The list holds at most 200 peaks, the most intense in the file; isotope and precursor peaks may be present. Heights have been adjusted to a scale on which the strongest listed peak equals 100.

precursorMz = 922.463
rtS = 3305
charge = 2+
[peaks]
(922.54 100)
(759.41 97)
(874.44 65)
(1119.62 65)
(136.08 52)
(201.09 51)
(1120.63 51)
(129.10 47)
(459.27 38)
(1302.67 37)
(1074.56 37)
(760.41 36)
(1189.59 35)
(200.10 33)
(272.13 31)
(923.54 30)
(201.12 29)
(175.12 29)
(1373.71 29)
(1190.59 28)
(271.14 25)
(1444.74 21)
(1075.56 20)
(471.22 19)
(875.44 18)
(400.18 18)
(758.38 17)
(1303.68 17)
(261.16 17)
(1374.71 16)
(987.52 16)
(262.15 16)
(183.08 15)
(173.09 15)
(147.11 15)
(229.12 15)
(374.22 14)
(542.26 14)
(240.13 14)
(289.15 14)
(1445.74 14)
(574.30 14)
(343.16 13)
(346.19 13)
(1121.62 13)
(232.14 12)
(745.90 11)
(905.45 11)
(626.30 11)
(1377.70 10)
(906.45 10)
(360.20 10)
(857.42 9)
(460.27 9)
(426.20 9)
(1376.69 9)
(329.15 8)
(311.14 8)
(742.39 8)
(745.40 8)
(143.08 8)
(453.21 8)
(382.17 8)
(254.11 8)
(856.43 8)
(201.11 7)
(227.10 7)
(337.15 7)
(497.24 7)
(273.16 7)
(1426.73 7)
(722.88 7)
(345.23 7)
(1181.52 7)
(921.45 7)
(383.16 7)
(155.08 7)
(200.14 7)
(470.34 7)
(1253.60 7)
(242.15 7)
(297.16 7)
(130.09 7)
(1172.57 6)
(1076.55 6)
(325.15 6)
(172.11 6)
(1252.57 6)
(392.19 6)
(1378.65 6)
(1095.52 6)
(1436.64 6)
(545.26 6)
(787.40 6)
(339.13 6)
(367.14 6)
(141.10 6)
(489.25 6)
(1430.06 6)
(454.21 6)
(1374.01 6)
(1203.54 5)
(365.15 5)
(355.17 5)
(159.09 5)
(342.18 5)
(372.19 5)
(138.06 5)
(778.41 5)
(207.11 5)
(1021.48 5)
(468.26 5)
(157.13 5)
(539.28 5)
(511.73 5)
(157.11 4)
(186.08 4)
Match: AEAQAALDSLN(deam)GKDLNGR 99%
Modifications: deamidation on N11
Formula: C75H126N24O30
Calculated mass: 1842.9072 Da
Source protein: RNA binding protein (rdb1, Q1PYP7)
Position in protein: 53-70
Neutral mass: 1842.911 Da
Order not shown by the fragments: A1-E2, G12-K13
Peak annotations: {"175.12": "y1", "232.14": "y2", "346.19": "y3", "459.27": "y4", "574.30": "y5", "759.41": "y7", "874.44": "y8", "987.52": "y9", "1074.56": "y10", "1189.59": "y11", "1302.67": "y12", "1373.71": "y13", "1444.74": "y14", "722.88": "y14^2+", "201.09": "b2", "272.13": "b3", "400.18": "b4", "471.22": "b5", "542.26": "b6", "157.11": "y1-H2O", "742.39": "y7-NH3", "856.43": "y8-H2O", "857.42": "y8-NH3", "1172.57": "y11-NH3", "1426.73": "y14-H2O", "183.08": "b2-H2O", "254.11": "b3-H2O", "382.17": "b4-H2O", "383.16": "b4-NH3", "453.21": "b5-H2O", "1253.60": "b13-NH3", "173.09": "a2", "372.19": "a4", "143.08": "int AA", "172.11": "int AQ-CO", "200.10": "int AQ", "201.12": "int SL", "229.12": "int LD", "271.14": "int AQA", "342.18": "int AQAA", "343.16": "int DLN", "201.11": "int AQ isotope", "460.27": "y4 isotope", "760.41": "y7 isotope", "875.44": "y8 isotope", "1075.56": "y10 isotope", "1190.59": "y11 isotope", "1374.71": "y13 isotope", "1445.74": "y14 isotope"}

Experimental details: Organisms in this study: Candidatus Kuenenia stuttgartensis and Candidatus Brocadia sapporoensis. Sample details: material: enrichment culture biomass. Digestion: trypsin. Fragmentation by HCD; spectra measured on Q Exactive.